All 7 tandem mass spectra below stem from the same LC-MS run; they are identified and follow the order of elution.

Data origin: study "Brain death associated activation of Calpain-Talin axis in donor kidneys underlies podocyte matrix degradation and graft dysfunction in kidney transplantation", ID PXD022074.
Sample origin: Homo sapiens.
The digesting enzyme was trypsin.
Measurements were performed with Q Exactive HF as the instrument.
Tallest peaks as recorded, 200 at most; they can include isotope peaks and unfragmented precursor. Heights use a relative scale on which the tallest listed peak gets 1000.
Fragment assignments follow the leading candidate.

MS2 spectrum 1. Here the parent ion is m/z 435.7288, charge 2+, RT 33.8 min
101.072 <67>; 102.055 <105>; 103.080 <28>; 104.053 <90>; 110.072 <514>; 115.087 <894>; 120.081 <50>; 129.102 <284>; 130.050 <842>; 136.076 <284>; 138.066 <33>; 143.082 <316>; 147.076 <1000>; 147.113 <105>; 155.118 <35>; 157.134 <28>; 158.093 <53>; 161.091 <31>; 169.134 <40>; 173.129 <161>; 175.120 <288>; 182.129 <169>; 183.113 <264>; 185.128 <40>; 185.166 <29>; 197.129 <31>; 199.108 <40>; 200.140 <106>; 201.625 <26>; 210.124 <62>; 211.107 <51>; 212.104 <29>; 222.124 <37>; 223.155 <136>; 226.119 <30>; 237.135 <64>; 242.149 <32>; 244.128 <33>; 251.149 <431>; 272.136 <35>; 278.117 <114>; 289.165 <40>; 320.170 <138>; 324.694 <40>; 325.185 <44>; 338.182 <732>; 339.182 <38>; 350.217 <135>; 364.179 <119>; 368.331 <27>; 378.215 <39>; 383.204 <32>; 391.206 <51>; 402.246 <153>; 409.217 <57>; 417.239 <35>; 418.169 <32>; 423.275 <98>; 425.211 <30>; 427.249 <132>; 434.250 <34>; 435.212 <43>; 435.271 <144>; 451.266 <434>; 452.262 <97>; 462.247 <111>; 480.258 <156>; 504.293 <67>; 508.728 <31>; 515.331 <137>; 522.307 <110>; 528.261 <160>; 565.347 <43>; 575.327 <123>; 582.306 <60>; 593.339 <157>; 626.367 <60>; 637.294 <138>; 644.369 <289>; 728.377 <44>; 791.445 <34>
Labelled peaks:
y1	147.08
y2	278.12
y4	528.26
y6	728.38
b2	143.08
b3	244.13
b5	480.26
b6	593.34
y1-NH3	130.05
b3-H2O	226.12
b4-H2O	325.19
b5-H2O	462.25
b6-H2O	575.33
a2	115.09
a5	452.26
a6	565.35
int HL-CO	223.16
int VH	237.14
int HL	251.15
int TVH-H2O	320.17
int TVH	338.18
int VHL	350.22
int ATVH	409.22
int TVHL	451.27
imm(Q)	101.07
imm(M)	104.05
imm(H)	110.07
int TVH isotope	339.18
Sequence: AATVHLMQ
Certainty: very high, 99%
Could also be: n/a
Monoisotopic mass: 869.4429 Da
Precursor error: +0.1 ppm
Observed mass: 869.443 Da
Order not fixed by the main ion series: none

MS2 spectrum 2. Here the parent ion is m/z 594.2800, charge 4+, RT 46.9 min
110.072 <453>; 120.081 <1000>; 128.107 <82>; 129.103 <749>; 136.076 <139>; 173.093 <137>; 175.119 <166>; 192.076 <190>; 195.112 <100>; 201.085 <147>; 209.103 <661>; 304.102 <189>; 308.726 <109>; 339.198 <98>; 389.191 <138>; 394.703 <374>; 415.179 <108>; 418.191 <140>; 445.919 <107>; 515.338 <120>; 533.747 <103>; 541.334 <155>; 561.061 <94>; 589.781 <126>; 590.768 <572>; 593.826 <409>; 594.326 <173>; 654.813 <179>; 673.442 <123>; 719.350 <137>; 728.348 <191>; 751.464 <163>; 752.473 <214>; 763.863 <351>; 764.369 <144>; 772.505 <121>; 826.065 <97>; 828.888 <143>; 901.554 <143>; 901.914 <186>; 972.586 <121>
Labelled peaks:
y1	175.12
y7++	394.70
y9++	533.75
y10++	590.77
y12++	728.35
y13++	763.86
y15++	901.91
b2	209.10
y12-H2O++	719.35
parent-H2O++++	589.78
int EA-CO	173.09
int EA	201.09
imm(H)	110.07
imm(F)	120.08
imm(Y)	136.08
y13++ isotope	764.37
Sequence: AHTDFFEAFKNYDESGSPRR
Certainty: high, 90%
Could also be: n/a
Monoisotopic mass: 2373.0774 Da
Precursor error: +5.7 ppm
Observed mass: 2373.091 Da
Order not fixed by the main ion series: A1-H2, T3-F5, F6-E7, F9-K10, Y12-D13, E14-R19

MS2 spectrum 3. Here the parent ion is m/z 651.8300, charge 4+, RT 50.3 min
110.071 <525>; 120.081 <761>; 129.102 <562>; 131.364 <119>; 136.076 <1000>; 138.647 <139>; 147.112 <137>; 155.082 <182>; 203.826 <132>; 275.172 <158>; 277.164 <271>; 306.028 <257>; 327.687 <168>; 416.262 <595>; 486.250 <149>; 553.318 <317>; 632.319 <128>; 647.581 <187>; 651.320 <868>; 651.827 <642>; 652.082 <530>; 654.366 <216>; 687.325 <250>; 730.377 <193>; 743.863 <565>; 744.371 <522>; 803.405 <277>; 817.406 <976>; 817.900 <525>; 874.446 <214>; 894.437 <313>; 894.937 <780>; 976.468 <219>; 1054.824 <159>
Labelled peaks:
y3	416.26
y4	553.32
y4++	277.16
y5	654.37
y5++	327.69
y7	874.45
y8++	486.25
b12++	687.33
b13++	743.86
b14++	817.41
b16++	894.44
parent-NH3++++	647.58
parent++++	651.83
int PG	155.08
imm(H)	110.07
imm(F)	120.08
imm(Y)	136.08
parent++++ isotope	652.08
b13++ isotope	744.37
b14++ isotope	817.90
Sequence: TMVDRAEAERDVLFPGYTHLQR
Certainty: high, 90%
Could also be: n/a
Monoisotopic mass: 2603.2915 Da
Precursor error: -0.2 ppm
Observed mass: 2603.291 Da
Order not fixed by the main ion series: T1-V12, L20-R22

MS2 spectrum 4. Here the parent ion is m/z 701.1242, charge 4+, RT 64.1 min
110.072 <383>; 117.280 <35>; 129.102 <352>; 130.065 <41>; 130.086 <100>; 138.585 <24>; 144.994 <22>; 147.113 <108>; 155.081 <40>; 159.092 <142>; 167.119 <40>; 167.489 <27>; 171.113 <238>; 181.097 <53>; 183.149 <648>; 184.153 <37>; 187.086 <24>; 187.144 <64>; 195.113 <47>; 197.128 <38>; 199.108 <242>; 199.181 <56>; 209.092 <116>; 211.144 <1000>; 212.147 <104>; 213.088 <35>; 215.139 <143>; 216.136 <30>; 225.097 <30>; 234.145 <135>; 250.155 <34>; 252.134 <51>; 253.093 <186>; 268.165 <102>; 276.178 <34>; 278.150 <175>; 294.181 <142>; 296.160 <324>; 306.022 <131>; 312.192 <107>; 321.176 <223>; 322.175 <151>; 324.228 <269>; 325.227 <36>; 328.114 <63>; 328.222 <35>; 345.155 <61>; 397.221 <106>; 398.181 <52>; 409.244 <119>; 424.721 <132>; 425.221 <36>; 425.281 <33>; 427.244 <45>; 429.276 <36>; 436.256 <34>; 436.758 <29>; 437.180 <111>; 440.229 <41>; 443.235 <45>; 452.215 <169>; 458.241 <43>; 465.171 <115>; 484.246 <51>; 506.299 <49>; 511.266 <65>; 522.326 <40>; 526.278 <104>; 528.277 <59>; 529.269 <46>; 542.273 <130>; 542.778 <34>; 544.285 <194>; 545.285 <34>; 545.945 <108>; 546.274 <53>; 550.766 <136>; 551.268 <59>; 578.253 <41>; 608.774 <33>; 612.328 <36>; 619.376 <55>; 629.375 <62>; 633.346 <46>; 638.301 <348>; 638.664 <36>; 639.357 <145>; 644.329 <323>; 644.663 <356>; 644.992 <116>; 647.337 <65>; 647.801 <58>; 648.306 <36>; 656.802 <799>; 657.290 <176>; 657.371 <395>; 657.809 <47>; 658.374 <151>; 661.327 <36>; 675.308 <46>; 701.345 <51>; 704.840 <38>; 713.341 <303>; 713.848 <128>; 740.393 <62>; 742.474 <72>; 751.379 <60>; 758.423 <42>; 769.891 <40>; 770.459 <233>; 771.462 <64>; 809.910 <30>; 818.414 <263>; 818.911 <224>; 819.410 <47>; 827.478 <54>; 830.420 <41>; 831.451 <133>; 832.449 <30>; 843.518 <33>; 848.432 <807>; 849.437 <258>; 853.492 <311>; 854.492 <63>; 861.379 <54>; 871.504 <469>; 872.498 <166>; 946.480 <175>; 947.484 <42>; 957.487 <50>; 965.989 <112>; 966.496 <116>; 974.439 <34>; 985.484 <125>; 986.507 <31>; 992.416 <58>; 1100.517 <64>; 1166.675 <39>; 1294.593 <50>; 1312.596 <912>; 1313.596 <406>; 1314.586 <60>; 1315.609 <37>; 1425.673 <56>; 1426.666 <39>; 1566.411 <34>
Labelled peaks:
y1	147.11
y2	234.15
y3	321.18
y4	452.22
y5	638.30
y6	751.38
y7	848.43
y7++	424.72
y8	985.48
y9	1100.52
y9++	550.77
y11	1312.60
y11++	656.80
y12	1425.67
y12++	713.34
y13++	769.89
y14++	818.41
y14+++	545.95
y17++	965.99
y17+++	644.33
b4	443.24
b5	544.29
b6	657.37
b7	770.46
b8	871.50
b8++	436.26
y1-H2O	129.10
y1-NH3	130.09
y2-H2O	216.14
y7-H2O	830.42
y8-H2O++	484.25
y11-H2O	1294.59
y11-H2O++	647.80
b5-H2O	526.28
b6-H2O	639.36
b8-H2O	853.49
a6	629.38
int PP-CO	167.12
int TP-CO	171.11
int TP-H2O	181.10
int PI-CO	183.15
int TI-CO	187.14
int PP	195.11
int TI-H2O	197.13
int TP	199.11
int PI	211.14
int PD	213.09
int TI	215.14
int DH-CO	225.10
int DH	253.09
int TPP-H2O	278.15
int ITP-H2O	294.18
int TPP	296.16
int ITP	312.19
int PII	324.23
int PDD	328.11
int TII	328.22
int GWT	345.16
int PLW	397.22
int ITPP	409.24
int GWTI	458.24
int PDDH	465.17
int PPTPI	506.30
int PTPII	522.33
int PPTPII	619.38
int PDDHPL	675.31
imm(H)	110.07
imm(W)	159.09
int PI-CO isotope	184.15
int PI isotope	212.15
y7++ isotope	425.22
b8++ isotope	436.76
b5 isotope	545.29
y9++ isotope	551.27
y17+++ isotope	644.66
y17+++ 2nd isotope	644.99
y11-H2O++ isotope	648.31
b6 isotope	658.37
y12++ isotope	713.85
b7 isotope	771.46
y14++ isotope	818.91
y14++ 2nd isotope	819.41
y7 isotope	849.44
b8-H2O isotope	854.49
y17++ isotope	966.50
y11 isotope	1313.60
y12 isotope	1426.67
Sequence: KAGWTIITPPTPIIPDDHPLWMSSK
Certainty: very high, 99%
Could also be: n/a
Monoisotopic mass: 2800.4622 Da
Precursor error: +2.0 ppm
Observed mass: 2800.468 Da
Order not fixed by the main ion series: K1-W4, P9-T11, P15-D16

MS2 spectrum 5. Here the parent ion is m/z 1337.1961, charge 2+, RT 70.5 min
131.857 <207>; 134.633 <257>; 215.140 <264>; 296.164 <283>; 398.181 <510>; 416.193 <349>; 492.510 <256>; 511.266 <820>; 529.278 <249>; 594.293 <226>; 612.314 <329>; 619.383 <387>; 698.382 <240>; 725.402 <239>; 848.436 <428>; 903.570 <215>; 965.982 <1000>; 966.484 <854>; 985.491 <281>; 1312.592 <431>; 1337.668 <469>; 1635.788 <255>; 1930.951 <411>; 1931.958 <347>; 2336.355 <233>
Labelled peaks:
y7	848.44
y8	985.49
y11	1312.59
y14	1635.79
y17	1930.95
y17++	965.98
b4	416.19
b5	529.28
b4-H2O	398.18
b5-H2O	511.27
b7-H2O	725.40
int TI	215.14
int PPTPII	619.38
y17++ isotope	966.48
y17 isotope	1931.96
Sequence: AGWTIITPPTPIIPDDHPLWMSSK
Certainty: high, 90%
Could also be: n/a
Monoisotopic mass: 2672.3672 Da
Precursor error: +3.9 ppm
Observed mass: 2672.378 Da
Order not fixed by the main ion series: A1-T4, I6-T7, P8-T10, P11-I13, P14-D16, P18-K24

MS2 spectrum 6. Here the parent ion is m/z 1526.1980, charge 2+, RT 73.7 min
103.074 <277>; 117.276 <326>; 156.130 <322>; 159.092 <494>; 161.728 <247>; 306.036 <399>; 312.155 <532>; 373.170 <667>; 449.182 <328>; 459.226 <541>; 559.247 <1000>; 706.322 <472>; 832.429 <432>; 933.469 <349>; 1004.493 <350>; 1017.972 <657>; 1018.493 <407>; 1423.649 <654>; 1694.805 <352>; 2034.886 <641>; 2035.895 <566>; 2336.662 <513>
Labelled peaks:
y9	832.43
y10	933.47
y11	1004.49
y15	1423.65
y18	1694.81
y22++	1017.97
b4	373.17
b5	559.25
b6	706.32
int PVD	312.16
int FPVD	459.23
imm(W)	159.09
Sequence: DSGLWFPVDPGADASLC[+57.0215]GMAATGASGTNAVR
Certainty: high, 90%
Could also be: n/a
Monoisotopic mass: 3050.3862 Da
Precursor error: -1.6 ppm
Observed mass: 3050.381 Da
Order not fixed by the main ion series: D1-L4, P7-D9, P10-D13, A14-L16, C17-A20, G23-R31

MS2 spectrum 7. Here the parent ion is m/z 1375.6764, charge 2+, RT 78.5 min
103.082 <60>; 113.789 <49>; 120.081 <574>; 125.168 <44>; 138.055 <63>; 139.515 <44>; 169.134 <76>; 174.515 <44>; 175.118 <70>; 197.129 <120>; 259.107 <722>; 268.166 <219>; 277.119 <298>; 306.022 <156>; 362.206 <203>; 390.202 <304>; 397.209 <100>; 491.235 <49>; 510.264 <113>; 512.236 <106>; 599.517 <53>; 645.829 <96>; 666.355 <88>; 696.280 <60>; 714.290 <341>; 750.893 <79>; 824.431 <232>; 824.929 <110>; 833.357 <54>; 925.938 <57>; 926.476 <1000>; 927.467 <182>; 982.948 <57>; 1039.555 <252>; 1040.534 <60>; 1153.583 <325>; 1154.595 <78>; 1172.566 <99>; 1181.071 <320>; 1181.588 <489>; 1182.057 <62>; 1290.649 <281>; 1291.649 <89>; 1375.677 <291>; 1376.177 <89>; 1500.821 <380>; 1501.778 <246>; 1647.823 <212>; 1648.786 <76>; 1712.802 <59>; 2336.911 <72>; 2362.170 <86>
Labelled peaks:
y1	175.12
y4	510.26
y6	666.36
y8	926.48
y9	1039.56
y10	1153.58
y11	1290.65
y13++	750.89
y14++	824.43
y21++	1181.07
b2	277.12
b3	390.20
y21-NH3++	1172.57
b2-H2O	259.11
a3	362.21
parent++	1375.68
int PV-CO	169.13
int PV	197.13
int PVA	268.17
int PVAE	397.21
int PVAED	512.24
imm(F)	120.08
y14++ isotope	824.93
y10 isotope	1154.60
y11 isotope	1291.65
parent++ isotope	1376.18
Sequence: [+42.0106]-SFIPVAEDSDFPIHNLPYGVFSTR
Certainty: high, 90%
Could also be: n/a
Monoisotopic mass: 2749.3388 Da
Precursor error: -0.2 ppm
Observed mass: 2749.338 Da
Order not fixed by the main ion series: S1-F2, P4-D10, P12-I13, P17-Y18, G19-V20, F21-T23